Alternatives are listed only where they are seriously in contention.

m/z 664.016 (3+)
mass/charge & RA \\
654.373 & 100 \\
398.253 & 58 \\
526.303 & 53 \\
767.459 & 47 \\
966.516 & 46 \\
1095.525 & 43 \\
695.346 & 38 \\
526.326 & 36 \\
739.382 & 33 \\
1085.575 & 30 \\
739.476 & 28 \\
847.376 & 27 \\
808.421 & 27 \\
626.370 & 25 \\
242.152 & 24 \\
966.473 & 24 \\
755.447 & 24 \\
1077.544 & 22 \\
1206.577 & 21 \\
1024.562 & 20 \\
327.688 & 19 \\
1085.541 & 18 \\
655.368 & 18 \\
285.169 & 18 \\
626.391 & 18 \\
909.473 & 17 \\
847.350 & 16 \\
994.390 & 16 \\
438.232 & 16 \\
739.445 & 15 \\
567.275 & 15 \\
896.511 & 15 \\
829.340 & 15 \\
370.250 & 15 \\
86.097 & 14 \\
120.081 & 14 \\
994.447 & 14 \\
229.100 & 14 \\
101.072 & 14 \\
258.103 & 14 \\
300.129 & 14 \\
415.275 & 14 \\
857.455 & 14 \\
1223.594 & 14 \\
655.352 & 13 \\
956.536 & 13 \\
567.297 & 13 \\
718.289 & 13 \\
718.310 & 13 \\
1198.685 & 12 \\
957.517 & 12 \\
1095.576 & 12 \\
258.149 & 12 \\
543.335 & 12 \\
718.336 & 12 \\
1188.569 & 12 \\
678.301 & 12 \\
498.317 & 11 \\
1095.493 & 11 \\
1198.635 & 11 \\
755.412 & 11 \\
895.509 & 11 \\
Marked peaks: 438.232 = y3 +YQK, 567.275 = y4 +E, 695.346 = y5 +Q, 808.421 = y6 +L, 909.473 = y7 +T, 966.473 = y8 +G, 1095.525 = y9 +E, 1223.594 = y10 +Q, 285.169 = b2 +RQ, 398.253 = b3 +L, 526.303 = b4 +Q, 654.373 = b5 +Q, 327.688 = b5 2+, 767.459 = b6 +L, 895.509 = b7 +Q, 1024.562 = b8 +E, 258.149 = y2-NH3, 678.301 = y5-NH3, 1206.577 = y10-NH3, 370.250 = a3, 498.317 = a4, 242.152 = int. QL, 86.097 = imm(L/I), 101.072 = imm(Q)
Match: RQLQQLQEGTLQEYQK - near certain
PTMs: none | Calculated monoisotopic mass: 1989.0280 Da

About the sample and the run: The sample was taken from Homo sapiens. The sample: strain: 585A1 induced pluripotent stem cell line; material: cells. The enzyme used for digestion was trypsin. Acquisition instrument: TripleTOF 5600.